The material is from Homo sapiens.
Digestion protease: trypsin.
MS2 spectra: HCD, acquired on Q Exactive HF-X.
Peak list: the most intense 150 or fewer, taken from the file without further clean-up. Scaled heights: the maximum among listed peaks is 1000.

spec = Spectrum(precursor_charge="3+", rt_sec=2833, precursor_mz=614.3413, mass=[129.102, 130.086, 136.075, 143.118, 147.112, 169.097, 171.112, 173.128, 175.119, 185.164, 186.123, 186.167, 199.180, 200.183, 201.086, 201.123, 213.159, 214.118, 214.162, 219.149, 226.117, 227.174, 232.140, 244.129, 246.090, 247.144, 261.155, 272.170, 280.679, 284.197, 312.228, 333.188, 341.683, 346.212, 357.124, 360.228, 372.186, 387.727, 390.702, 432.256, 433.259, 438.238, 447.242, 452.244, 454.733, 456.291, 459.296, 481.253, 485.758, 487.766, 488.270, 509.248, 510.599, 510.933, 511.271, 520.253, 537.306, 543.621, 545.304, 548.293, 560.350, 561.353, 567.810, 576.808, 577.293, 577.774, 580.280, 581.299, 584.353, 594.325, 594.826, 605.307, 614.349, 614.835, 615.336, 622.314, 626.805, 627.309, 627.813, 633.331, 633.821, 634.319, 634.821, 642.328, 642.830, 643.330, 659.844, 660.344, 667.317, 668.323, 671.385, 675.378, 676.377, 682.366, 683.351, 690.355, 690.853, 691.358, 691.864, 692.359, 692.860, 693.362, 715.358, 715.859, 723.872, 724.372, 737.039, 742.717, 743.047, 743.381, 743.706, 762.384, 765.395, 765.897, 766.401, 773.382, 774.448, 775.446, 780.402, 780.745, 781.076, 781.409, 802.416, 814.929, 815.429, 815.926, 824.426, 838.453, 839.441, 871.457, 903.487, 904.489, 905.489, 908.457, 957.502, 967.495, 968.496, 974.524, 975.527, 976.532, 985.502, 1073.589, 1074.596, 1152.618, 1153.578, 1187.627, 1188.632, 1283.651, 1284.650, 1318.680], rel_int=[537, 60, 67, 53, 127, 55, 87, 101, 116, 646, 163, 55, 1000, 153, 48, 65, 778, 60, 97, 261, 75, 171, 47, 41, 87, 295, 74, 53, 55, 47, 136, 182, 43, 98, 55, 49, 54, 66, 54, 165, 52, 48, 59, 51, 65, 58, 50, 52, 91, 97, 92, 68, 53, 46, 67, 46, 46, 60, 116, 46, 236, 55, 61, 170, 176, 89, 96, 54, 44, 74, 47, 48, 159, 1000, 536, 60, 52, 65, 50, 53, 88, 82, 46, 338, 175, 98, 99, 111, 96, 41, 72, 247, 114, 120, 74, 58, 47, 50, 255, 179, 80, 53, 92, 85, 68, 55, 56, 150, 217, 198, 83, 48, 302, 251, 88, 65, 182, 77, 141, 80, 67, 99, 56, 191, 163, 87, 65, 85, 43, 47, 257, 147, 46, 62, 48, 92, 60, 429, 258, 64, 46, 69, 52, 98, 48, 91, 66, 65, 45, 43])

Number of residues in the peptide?
18 residues.

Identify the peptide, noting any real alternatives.
VLVFVMGKEGVHGGGLNK, probability 0.99

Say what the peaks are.
m/z 147.112: y1
m/z 261.155: y2
m/z 545.304: y6
m/z 682.366: y7
m/z 341.683: y7^2+
m/z 838.453: y9
m/z 967.495: y10
m/z 548.293: y11^2+
m/z 1152.618: y12
m/z 576.808: y12^2+
m/z 1283.651: y13
m/z 642.328: y13^2+
m/z 691.864: y14^2+
m/z 765.395: y15^2+
m/z 510.599: y15^3+
m/z 814.929: y16^2+
m/z 543.621: y16^3+
m/z 213.159: b2
m/z 312.228: b3
m/z 459.296: b4
m/z 129.102: y1-H2O
m/z 130.086: y1-NH3
m/z 244.129: y2-NH3
m/z 633.821: y13-NH3^2+
m/z 683.351: y14-NH3^2+
m/z 839.441: b17-NH3^2+
m/z 185.164: a2
m/z 346.212: int(VFV)
m/z 360.228: int(LVF)
m/z 372.186: int(GKEG)
m/z 186.167: a2 iso1
m/z 214.162: b2 iso1
m/z 510.933: y15^3+ iso1
m/z 511.271: y15^3+ iso2
m/z 634.319: y13-NH3^2+ iso1
m/z 634.821: y13-NH3^2+ iso2
m/z 642.830: y13^2+ iso1
m/z 643.330: y13^2+ iso2
m/z 692.359: y14^2+ iso1
m/z 692.860: y14^2+ iso2
m/z 693.362: y14^2+ iso3
m/z 765.897: y15^2+ iso1
m/z 766.401: y15^2+ iso2
m/z 815.429: y16^2+ iso1
m/z 815.926: y16^2+ iso2
m/z 968.496: y10 iso1
m/z 1284.650: y13 iso1
Another precursor seems to contribute: IIGAKDHASIQMNVAEVDKVTGR, 4+, precursor 613.83. Ions: y1 175.119, b2 227.174, y2 232.140, b3 284.197, y3 333.188, y4 432.256, y5 560.350, y6 675.378, y7 774.448, y8 903.487, y9 974.524, y10 1073.589, y12 1318.680